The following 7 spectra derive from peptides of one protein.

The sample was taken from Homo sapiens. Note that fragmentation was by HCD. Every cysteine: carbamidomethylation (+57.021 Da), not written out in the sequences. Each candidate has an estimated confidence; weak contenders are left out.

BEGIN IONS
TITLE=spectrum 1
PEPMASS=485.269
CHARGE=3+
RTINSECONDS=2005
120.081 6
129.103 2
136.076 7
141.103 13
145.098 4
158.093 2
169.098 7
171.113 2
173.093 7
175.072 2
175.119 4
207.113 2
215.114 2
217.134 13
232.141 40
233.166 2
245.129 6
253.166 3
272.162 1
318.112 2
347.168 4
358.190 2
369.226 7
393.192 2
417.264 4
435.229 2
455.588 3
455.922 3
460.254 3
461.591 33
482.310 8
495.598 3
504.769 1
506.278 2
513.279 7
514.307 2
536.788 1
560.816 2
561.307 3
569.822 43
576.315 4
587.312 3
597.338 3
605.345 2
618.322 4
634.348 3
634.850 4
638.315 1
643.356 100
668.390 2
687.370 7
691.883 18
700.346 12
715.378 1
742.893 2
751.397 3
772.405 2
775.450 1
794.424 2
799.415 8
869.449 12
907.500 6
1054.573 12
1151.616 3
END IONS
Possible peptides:
* APFIRPGPGTLDGR (prob. 0.99)
Assigned peaks:
175.12  y1 +R
232.14  y2 +G
347.17  y3 +D
460.25  y4 +L
618.32  y6 +GT
715.38  y7 +P
358.19  y7²⁺
869.45  y9 +PG
435.23  y9²⁺
513.28  y10²⁺ +R
569.82  y11²⁺ +I
643.36  y12²⁺ +F
691.88  y13²⁺ +P
461.59  y13³⁺
169.10  b2 +AP
158.09  y1-NH3
215.11  y2-NH3
504.77  y10-NH3²⁺
560.82  y11-H2O²⁺
634.35  y12-H2O²⁺
141.10  a2
217.13  int(PF-CO)
245.13  int(PF)
272.16  int(GTL)
417.26  int(FIR)
668.39  int(PFIRPG)
120.08  imm. F
634.85  y12-H2O²⁺ 13C

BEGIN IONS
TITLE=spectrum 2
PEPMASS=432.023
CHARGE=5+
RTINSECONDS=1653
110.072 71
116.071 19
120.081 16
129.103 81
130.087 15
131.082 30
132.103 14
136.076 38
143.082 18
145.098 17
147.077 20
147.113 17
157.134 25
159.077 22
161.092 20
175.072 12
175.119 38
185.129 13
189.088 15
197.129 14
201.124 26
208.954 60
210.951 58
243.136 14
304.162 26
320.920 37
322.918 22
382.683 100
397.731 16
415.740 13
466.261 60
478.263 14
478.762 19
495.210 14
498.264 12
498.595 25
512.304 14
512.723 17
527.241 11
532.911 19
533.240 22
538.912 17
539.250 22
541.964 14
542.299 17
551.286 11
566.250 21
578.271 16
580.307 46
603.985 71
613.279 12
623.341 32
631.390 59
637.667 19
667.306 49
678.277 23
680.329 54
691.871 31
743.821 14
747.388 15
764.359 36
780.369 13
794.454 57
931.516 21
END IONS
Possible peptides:
* ASSTADIQHNTVHYGSALKR (prob. 0.99)
Assigned peaks:
175.12  y1 +R
631.39  y6
794.45  y7 +Y
397.73  y7²⁺
931.52  y8 +H
466.26  y8²⁺
623.34  y11²⁺ +NTV
691.87  y12²⁺ +H
541.96  y14³⁺ +IQ
580.31  y15³⁺ +D
603.99  y16³⁺ +A
637.67  y17³⁺ +T
159.08  b2 +AS
747.39  y13-NH3²⁺
131.08  a2
110.07  imm. H
136.08  imm. Y
542.30  y14³⁺ 13C

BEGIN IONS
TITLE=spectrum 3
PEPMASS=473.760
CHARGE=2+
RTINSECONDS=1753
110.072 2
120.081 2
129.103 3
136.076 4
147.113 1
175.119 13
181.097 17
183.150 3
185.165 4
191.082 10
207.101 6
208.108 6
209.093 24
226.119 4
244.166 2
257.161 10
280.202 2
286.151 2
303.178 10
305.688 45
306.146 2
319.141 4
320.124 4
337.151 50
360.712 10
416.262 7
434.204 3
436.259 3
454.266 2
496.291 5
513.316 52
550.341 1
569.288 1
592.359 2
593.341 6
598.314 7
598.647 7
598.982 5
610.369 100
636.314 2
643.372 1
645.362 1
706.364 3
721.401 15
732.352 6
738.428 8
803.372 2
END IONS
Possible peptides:
* (pyro)-QPQPPLQR (prob. 0.99)
Assigned peaks:
175.12  y1 +R
303.18  y2 +Q
416.26  y3 +L
513.32  y4 +P
257.16  y4²⁺
610.37  y5 +P
305.69  y5²⁺
738.43  y6 +Q
209.09  b2 +(pyro)-QP
337.15  b3 +Q
434.20  b4 +P
286.15  y2-NH3
496.29  y4-NH3
593.34  y5-NH3
721.40  y6-NH3
191.08  b2-H2O
319.14  b3-H2O
320.12  b3-NH3
181.10  a2
226.12  int(PQ)
436.26  int(QPPL)

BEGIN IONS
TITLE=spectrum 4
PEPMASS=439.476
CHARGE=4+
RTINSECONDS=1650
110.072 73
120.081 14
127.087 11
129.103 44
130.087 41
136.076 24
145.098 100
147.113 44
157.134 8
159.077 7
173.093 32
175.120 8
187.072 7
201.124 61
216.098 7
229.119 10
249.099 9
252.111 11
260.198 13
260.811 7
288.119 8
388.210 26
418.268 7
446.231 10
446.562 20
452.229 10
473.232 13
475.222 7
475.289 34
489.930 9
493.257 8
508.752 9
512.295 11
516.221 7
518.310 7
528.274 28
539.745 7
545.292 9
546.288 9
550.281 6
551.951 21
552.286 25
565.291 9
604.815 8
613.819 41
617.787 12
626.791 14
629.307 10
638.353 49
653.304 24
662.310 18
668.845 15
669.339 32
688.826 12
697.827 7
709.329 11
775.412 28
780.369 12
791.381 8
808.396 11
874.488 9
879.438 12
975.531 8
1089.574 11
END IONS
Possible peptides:
* TADIQHNTVHYGSALK (prob. 0.99)
Assigned peaks:
147.11  y1 +K
260.20  y2 +L
418.27  y4 +SA
475.29  y5 +G
638.35  y6 +Y
775.41  y7 +H
388.21  y7²⁺
874.49  y8 +V
975.53  y9 +T
1089.57  y10 +N
545.29  y10²⁺
613.82  y11²⁺ +H
489.93  y13³⁺ +IQ
528.27  y14³⁺ +D
551.95  y15³⁺ +A
173.09  b2 +TA
288.12  b3 +D
780.37  b7
129.10  y1-H2O
130.09  y1-NH3
201.12  y4-NH3²⁺
604.82  y11-H2O²⁺
668.85  y12-H2O²⁺
669.34  y12-NH3²⁺
145.10  a2
159.08  int(SA)
187.07  int(AD)
216.10  int(NT)
229.12  int(DI)
252.11  int(HN)
452.23  int(HNTV)
493.26  int(IQHN)
110.07  imm. H
136.08  imm. Y
552.29  y15³⁺ 13C

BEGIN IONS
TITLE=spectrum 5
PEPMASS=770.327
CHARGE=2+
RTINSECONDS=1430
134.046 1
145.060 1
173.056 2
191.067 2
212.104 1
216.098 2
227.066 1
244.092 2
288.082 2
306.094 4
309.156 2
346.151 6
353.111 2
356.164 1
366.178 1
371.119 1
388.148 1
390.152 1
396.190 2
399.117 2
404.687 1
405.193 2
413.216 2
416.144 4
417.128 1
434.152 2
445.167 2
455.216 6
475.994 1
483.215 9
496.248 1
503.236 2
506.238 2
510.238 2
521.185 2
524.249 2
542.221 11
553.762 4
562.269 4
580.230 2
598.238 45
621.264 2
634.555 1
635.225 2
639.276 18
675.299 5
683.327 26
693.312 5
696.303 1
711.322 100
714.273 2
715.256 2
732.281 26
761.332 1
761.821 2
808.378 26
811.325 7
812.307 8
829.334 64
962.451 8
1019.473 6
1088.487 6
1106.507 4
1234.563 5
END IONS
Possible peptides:
* (pyro)-QPHHDLPPGGSQDGD (prob. 0.99)
Assigned peaks:
134.05  y1 +D
191.07  y2 +G
306.09  y3 +D
434.15  y4 +Q
521.19  y5 +S
635.23  y7 +GG
732.28  y8 +P
829.33  y9 +P
346.15  b3 +(pyro)-QPH
483.22  b4 +H
598.24  b5 +D
711.32  b6 +L
808.38  b7 +P
404.69  b7²⁺
962.45  b9 +PG
1019.47  b10 +G
510.24  b10²⁺
1106.51  b11 +S
1234.56  b12 +Q
675.30  b13²⁺ +D
173.06  y2-H2O
288.08  y3-H2O
416.14  y4-H2O
417.13  y4-NH3
714.27  y8-H2O
715.26  y8-NH3
811.33  y9-H2O
812.31  y9-NH3
580.23  b5-H2O
693.31  b6-H2O
1088.49  b11-H2O
455.22  a4
683.33  a6
761.82  prec-NH3²⁺
145.06  int(GS)
212.10  int(PGG)
216.10  int(SQ)
244.09  int(QD)
309.16  int(PPGG)
366.18  int(HDL)
388.15  int(GSQD)
390.15  int(HHD)
396.19  int(PPGGS)
503.24  int(HHDL)
524.25  int(PPGGSQ)
542.22  int(PGGSQD)

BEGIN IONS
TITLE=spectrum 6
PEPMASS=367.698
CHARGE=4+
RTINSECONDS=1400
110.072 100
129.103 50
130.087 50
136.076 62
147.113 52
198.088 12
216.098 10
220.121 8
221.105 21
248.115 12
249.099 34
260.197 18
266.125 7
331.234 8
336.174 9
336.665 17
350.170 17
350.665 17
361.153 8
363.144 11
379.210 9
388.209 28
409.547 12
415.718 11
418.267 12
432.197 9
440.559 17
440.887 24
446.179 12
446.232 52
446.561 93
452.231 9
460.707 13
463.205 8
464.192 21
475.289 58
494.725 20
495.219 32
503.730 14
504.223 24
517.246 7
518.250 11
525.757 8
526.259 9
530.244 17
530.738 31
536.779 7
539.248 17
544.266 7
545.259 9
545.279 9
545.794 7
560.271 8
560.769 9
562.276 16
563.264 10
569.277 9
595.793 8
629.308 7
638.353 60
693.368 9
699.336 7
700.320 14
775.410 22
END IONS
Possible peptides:
* IQHNTVHYGSALK (prob. 0.99)
Assigned peaks:
147.11  y1 +K
260.20  y2 +L
331.23  y3 +A
418.27  y4 +S
475.29  y5 +G
638.35  y6 +Y
775.41  y7 +H
388.21  y7²⁺
409.55  y11³⁺
452.23  y12³⁺ +Q
379.21  b3 +IQH
693.37  b6 +NTV
415.72  b7²⁺ +H
525.76  b9²⁺ +YG
569.28  b10²⁺ +S
129.10  y1-H2O
130.09  y1-NH3
536.78  y10-NH3²⁺
517.25  b9-NH3²⁺
560.27  b10-H2O²⁺
560.77  b10-NH3²⁺
595.79  b11-H2O²⁺
198.09  int(NT-H2O)
216.10  int(NT)
266.13  int(QH)
110.07  imm. H
136.08  imm. Y
526.26  b9²⁺ 13C

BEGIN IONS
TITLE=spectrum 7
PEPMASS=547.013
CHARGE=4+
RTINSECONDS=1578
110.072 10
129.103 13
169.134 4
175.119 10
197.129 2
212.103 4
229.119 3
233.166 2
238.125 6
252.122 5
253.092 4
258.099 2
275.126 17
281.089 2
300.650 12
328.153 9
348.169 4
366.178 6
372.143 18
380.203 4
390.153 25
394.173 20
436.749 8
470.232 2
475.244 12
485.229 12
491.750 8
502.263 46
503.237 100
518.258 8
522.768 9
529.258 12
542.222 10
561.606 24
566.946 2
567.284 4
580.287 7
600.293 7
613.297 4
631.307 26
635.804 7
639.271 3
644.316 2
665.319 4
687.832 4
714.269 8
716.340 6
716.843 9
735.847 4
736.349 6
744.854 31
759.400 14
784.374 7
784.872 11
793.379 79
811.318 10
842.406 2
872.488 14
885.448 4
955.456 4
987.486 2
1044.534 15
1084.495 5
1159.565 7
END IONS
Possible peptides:
* HHDLPPGGSQDGDLKEPTER (prob. 0.99)
Assigned peaks:
175.12  y1 +R
502.26  y4 +PTE
631.31  y5 +E
759.40  y6 +K
380.20  y6²⁺
872.49  y7 +L
436.75  y7²⁺
1044.53  y9 +GD
522.77  y9²⁺
1159.57  y10 +D
580.29  y10²⁺
644.32  y11²⁺ +Q
687.83  y12²⁺ +S
716.34  y13²⁺ +G
744.85  y14²⁺ +G
793.38  y15²⁺ +P
529.26  y15³⁺
561.61  y16³⁺ +P
275.13  b2 +HH
390.15  b3 +D
503.24  b4 +L
252.12  b4²⁺
600.29  b5 +P
300.65  b5²⁺
613.30  y5-H2O
635.80  y11-NH3²⁺
735.85  y14-H2O²⁺
784.37  y15-H2O²⁺
784.87  y15-NH3²⁺
372.14  b3-H2O
485.23  b4-H2O
736.35  b7-H2O
475.24  a4
212.10  int(PGG)
229.12  int(DL)
253.09  int(HD)
328.15  int(EPT)
366.18  int(HDL)
542.22  int(PGGSQD)
110.07  imm. H
716.84  y13²⁺ 13C

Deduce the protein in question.
Carbohydrate sulfotransferase 8 (CHST8, Q9H2A9).

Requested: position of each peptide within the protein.
QPHHDLPPGGSQDGD (53-67), HHDLPPGGSQDGDLKEPTER (55-74), QPQPPLQR (94-101), APFIRPGPGTLDGR (132-145), ASSTADIQHNTVHYGSALKR (216-235), TADIQHNTVHYGSALK (219-234), IQHNTVHYGSALK (222-234).

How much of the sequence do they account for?
15% of the protein: 64 of 424 residues.